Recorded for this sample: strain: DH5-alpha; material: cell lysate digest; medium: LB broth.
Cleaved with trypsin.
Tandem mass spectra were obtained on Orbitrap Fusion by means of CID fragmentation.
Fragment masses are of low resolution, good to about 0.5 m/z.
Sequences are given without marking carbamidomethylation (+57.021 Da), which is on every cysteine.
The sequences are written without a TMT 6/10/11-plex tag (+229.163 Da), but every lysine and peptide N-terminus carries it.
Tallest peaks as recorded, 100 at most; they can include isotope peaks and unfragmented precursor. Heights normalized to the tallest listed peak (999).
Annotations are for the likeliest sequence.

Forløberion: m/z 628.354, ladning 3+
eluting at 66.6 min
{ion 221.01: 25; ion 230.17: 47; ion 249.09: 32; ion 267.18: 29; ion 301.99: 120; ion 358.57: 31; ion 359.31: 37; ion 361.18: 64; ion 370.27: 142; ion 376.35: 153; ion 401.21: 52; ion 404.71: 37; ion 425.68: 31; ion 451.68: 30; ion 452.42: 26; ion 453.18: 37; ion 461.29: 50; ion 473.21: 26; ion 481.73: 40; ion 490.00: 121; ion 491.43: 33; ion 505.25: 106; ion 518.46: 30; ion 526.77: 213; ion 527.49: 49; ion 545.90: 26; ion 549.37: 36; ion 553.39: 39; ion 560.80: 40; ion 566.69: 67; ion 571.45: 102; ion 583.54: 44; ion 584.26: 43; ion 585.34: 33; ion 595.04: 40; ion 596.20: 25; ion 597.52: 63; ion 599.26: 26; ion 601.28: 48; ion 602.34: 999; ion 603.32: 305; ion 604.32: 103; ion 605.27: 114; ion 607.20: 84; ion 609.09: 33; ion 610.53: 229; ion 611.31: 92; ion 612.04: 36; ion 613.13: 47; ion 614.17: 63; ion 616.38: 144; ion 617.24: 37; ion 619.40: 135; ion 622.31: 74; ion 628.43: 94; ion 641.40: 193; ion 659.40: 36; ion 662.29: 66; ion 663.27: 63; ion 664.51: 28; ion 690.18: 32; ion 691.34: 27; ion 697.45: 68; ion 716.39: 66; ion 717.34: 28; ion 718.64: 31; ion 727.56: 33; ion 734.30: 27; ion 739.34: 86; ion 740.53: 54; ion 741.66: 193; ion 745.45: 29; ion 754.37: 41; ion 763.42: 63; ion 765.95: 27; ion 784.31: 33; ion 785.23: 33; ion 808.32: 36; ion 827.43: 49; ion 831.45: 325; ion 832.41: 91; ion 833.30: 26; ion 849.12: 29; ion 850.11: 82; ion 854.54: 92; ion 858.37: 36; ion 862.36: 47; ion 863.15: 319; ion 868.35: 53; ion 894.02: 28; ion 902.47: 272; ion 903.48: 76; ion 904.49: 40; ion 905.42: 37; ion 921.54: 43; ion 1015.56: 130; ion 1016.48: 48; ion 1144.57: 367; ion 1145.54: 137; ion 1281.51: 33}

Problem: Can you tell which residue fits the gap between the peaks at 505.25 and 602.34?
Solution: The spacing comes out at 97.09. That corresponds to proline (P), residue mass 97.05.

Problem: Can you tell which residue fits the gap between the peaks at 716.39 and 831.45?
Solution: Subtraction gives 115.06, which matches the residue mass of aspartate (D) (115.03).

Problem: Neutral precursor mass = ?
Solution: By the relation M = (m/z − 1.00728) × 3, M is 1882.040 Da.

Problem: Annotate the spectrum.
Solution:
y1: 376.35
y2: 505.25
y3: 602.34
y4: 739.34
y4²⁺: 370.27
y6²⁺: 491.43
y7²⁺: 526.77
y10²⁺: 697.45
b4: 716.39
b5: 831.45
b6: 902.47
b6²⁺: 451.68
b7: 1015.56
b8: 1144.57
b4 isotope: 717.34
b5 isotope: 832.41
b6 isotope: 903.48
b7 isotope: 1016.48
b8 isotope: 1145.54

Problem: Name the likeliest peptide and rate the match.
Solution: EMLLDAIEHPEK (99%)